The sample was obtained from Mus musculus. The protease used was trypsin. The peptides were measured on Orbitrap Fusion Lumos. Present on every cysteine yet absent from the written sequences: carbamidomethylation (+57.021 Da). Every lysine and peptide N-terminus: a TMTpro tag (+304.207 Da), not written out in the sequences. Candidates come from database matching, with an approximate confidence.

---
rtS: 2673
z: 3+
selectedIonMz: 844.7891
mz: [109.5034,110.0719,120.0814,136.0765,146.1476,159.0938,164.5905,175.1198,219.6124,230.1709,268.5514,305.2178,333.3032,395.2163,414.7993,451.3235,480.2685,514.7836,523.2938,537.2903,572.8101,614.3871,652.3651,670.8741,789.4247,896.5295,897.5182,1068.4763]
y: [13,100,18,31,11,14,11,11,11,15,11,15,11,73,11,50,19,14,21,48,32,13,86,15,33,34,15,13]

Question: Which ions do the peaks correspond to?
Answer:
110.07 → imm H
120.08 → imm F
136.08 → imm Y
305.22 → whole tag
395.22 → b4^2+
451.32 → y1
480.27 → b6^2+
537.29 → b7^2+
572.81 → b8^2+
614.39 → y2
652.37 → b3
670.87 → b10-18^2+
789.42 → b4

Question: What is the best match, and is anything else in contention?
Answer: AFEHLGNALTYDPANYK [0.99]

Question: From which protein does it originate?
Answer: BBSome complex member BBS4 (Bbs4, Q8C1Z7), residues 221 to 237.

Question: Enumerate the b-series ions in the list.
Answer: b3, b4, b6, b7 and b8.

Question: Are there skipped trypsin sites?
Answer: Missed sites: 0.